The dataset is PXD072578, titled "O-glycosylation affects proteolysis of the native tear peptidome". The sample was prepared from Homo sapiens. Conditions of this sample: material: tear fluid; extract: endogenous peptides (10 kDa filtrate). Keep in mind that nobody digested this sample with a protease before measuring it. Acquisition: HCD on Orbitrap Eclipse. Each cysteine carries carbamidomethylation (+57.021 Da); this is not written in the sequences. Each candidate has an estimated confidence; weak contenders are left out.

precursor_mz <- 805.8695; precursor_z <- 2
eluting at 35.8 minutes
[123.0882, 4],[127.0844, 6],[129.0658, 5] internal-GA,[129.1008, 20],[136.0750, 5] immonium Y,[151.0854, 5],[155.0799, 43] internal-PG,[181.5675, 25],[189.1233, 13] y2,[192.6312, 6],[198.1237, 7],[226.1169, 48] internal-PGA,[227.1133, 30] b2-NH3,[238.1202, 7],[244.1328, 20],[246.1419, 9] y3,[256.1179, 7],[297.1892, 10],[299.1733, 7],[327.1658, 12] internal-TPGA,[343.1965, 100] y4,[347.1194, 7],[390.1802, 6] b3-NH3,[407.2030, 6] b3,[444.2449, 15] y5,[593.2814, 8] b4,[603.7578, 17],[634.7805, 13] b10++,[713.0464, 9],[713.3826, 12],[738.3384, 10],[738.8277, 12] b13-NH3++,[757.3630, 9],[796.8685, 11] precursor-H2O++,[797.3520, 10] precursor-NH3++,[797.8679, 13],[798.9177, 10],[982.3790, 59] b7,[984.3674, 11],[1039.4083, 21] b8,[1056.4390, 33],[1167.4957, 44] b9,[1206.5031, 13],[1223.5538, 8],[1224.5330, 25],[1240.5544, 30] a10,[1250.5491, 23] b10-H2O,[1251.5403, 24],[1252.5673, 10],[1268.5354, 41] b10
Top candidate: SRYWCNDGKTPGAV (confident, 99%)
PTMs: only the fixed ones
Formula: C69H103N21O22S
Precursor error: -3.9 ppm
Matched intensity: 63%
Backbone bonds with an ion: 8 of 13
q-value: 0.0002
From protein: Lysozyme C (LYZ, P61626)
Location: 79-92
Organism: Homo sapiens
Measured neutral mass: 1609.724 Da